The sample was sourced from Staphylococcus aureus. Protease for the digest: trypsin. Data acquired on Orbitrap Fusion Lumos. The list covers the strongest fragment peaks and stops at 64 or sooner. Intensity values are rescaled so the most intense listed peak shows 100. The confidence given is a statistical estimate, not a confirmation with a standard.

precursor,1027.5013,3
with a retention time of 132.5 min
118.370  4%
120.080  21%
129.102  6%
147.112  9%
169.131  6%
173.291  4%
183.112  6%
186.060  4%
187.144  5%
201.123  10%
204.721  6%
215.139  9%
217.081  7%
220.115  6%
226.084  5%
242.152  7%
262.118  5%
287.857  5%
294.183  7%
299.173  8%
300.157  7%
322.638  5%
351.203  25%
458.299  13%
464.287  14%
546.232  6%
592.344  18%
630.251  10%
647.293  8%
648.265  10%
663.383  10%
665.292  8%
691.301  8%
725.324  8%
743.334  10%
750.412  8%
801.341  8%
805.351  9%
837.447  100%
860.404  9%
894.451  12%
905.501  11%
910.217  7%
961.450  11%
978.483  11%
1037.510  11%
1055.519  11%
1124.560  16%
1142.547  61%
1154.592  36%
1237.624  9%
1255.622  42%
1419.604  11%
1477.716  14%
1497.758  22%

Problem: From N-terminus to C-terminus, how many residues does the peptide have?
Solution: 29 residues in total.

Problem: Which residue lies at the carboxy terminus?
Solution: Lysine, K.

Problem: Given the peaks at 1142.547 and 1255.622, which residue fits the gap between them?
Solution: The residue mass of leucine or isoleucine (L/I) is 113.084, which matches the gap of 113.075.

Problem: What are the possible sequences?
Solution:
1. STFNNTIVTITDEFGNALSW(+31.99)SSAGALGFK	0.90

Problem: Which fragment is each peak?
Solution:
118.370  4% ?
120.080  21% imm(F)
129.102  6% y1-H2O
147.112  9% y1
169.131  6% ?
173.291  4% ?
183.112  6% VT-H2O internal
186.060  4% ?
187.144  5% TI-CO internal
201.123  10% VT internal
204.721  6% ?
215.139  9% TI internal
217.081  7% TD internal
220.115  6% ?
226.084  5% ?
242.152  7% GAL internal
262.118  5% FN internal
287.857  5% ?
294.183  7% y2
299.173  8% NAL internal
300.157  7% ?
322.638  5% ?
351.203  25% y3
458.299  13% ?
464.287  14% y4
546.232  6% b5-H2O
592.344  18% y6
630.251  10% ?
647.293  8% ?
648.265  10% b6-NH3
663.383  10% y7
665.292  8% b6
691.301  8% ?
725.324  8% ?
743.334  10% ?
750.412  8% y8
801.341  8% ?
805.351  9% ?
837.447  100% y9
860.404  9% b8-NH3
894.451  12% ?
905.501  11% ?
910.217  7% ?
961.450  11% b9-NH3
978.483  11% b9
1037.510  11% y10-H2O
1055.519  11% y10
1124.560  16% ?
1142.547  61% y11
1154.592  36% ?
1237.624  9% y12-H2O
1255.622  42% y12
1419.604  11% ?
1477.716  14% ?
1497.758  22% y15

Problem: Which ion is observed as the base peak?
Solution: m/z 837.447 = y9; the last 9 residues (SSAGALGFK), charge 1+.

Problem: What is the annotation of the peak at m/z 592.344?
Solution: m/z 592.344 = y6; the last 6 residues (GALGFK), charge 1+.

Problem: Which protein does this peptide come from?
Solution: Small ribosomal subunit protein uS11 (rpsK, P66356), residues 25 to 53.

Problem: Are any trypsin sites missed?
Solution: It has none.